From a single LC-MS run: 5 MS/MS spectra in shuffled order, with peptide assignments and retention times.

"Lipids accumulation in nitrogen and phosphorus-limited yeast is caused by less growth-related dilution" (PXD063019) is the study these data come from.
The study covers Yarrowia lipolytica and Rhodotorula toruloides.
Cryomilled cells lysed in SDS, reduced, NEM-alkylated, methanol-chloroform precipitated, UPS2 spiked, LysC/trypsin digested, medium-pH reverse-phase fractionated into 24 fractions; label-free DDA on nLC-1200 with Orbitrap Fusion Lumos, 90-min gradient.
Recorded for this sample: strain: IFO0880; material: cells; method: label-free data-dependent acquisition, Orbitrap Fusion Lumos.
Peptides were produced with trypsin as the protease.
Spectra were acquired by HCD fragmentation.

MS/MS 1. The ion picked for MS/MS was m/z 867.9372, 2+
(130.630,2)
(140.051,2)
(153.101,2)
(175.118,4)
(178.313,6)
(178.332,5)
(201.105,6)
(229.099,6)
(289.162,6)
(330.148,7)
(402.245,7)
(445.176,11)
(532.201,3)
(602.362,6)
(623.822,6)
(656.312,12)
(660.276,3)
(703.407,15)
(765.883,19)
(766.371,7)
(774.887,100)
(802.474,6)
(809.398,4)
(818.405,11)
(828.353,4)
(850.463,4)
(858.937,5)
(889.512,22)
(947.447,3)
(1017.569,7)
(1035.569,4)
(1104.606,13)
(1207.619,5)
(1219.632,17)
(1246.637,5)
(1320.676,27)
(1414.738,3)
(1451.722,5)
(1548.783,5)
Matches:
- VSPMTDSQSVTSLLNR - secure
Peaks accounted for: 175.118 [y1], 201.105 [int PM-CO], 229.099 [int PM], 289.162 [y2], 330.148 [int PMT], 402.245 [y3], 445.176 [int PMTD], 602.362 [y5], 703.407 [y6], 765.883 [y14-H2O²⁺], 766.371 [y14-NH3²⁺], 774.887 [y14²⁺], 802.474 [y7], 809.398 [y15-H2O²⁺], 818.405 [y15²⁺], 828.353 [b8-H2O], 858.937 [precursor-H2O²⁺], 889.512 [y8], 1017.569 [y9], 1104.606 [y10], 1219.632 [y11], 1320.676 [y12], 1451.722 [y13], 1548.783 [y14]
Eluted at 65.3 min

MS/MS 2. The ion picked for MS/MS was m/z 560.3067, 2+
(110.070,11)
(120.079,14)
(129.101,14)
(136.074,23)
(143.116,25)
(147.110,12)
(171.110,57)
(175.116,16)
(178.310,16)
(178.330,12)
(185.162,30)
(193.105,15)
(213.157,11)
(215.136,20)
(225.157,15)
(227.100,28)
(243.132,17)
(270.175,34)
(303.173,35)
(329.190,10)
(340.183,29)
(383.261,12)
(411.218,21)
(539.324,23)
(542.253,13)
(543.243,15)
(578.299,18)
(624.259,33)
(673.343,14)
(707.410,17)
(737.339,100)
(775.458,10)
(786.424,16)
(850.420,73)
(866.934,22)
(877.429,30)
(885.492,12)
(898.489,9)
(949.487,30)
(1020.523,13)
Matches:
- VAVIIDNM[Oxidation]TK - secure
Peaks accounted for: 129.101 [y1-H2O], 143.116 [a2], 147.110 [y1], 171.110 [b2], 185.162 [int VI-CO], 213.157 [int VI], 270.175 [b3], 383.261 [b4], 624.259 [y5], 673.343 [y6-CH4SO], 737.339 [y6], 786.424 [y7-CH4SO], 850.420 [y7], 885.492 [y8-CH4SO], 949.487 [y8], 1020.523 [y9]
Eluted at 45.2 min

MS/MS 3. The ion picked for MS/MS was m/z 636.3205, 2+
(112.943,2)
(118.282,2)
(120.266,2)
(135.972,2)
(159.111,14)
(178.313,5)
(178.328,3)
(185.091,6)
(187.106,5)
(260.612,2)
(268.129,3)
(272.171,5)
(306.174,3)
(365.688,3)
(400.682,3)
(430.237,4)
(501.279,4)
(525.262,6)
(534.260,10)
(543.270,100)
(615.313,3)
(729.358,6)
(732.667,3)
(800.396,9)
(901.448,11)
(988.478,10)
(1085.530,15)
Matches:
- SVPSTANNAGTPR - secure
Peaks accounted for: 159.111 [a2], 185.091 [int PS], 187.106 [b2], 272.171 [y2], 430.237 [y4], 501.279 [y5], 525.262 [b6-H2O], 534.260 [y11-H2O²⁺], 543.270 [b6], 615.313 [y6], 729.358 [y7], 800.396 [y8], 901.448 [y9], 988.478 [y10], 1085.530 [y11]
Eluted at 18.9 min

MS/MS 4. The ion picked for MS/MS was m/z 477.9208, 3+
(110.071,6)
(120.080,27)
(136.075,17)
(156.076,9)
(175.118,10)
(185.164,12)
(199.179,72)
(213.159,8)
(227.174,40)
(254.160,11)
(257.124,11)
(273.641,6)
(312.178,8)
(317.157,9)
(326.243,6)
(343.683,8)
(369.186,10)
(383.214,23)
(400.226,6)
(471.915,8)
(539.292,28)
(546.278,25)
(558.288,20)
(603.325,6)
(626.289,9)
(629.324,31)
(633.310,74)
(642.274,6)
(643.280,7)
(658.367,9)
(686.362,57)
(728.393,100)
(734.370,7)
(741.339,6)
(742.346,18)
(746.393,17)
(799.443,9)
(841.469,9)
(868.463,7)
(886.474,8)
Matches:
- RPDGLFLSYAHR - secure
Peaks accounted for: 110.071 [imm. H], 120.080 [imm. F], 136.075 [imm. Y], 175.118 [y1], 254.160 [b2], 273.641 [y4²⁺], 312.178 [y2], 317.157 [y5²⁺], 343.683 [b6²⁺], 369.186 [b3], 383.214 [y3], 400.226 [b7²⁺], 471.915 [precursor-H2O³⁺], 539.292 [b5], 546.278 [y4], 629.324 [b11²⁺], 633.310 [y5], 658.367 [a6], 686.362 [b6], 746.393 [y6], 799.443 [b7], 868.463 [b8-H2O], 886.474 [b8]
Eluted at 46.4 min

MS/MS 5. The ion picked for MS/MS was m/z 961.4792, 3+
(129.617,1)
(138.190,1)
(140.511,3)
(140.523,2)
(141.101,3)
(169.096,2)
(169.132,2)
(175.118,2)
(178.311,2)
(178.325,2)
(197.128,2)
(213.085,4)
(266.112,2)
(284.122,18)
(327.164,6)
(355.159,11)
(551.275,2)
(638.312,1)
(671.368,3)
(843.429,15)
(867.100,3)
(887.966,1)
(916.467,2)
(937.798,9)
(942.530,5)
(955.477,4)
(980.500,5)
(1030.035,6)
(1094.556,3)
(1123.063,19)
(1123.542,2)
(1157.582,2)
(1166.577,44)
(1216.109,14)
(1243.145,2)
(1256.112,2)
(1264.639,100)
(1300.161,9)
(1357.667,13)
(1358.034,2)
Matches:
- APDAPVSGEVQFEVDRNEPTTQVQIR - secure
Peaks accounted for: 141.101 [a2], 169.096 [b2], 169.132 [int PV-CO], 175.118 [y1], 197.128 [int PV], 213.085 [int PD], 266.112 [b3-H2O], 284.122 [b3], 327.164 [a4], 355.159 [b4], 551.275 [b6], 638.312 [b7], 671.368 [y11²⁺], 867.100 [y23³⁺], 916.467 [y15²⁺], 937.798 [y25³⁺], 942.530 [y8], 955.477 [precursor-H2O³⁺], 980.500 [y16²⁺], 1030.035 [y17²⁺], 1094.556 [y18²⁺], 1123.063 [y19²⁺], 1157.582 [y20-H2O²⁺], 1166.577 [y20²⁺], 1216.109 [y21²⁺], 1256.112 [y22-NH3²⁺], 1264.639 [y22²⁺], 1300.161 [y23²⁺], 1357.667 [y24²⁺]
Eluted at 60.1 min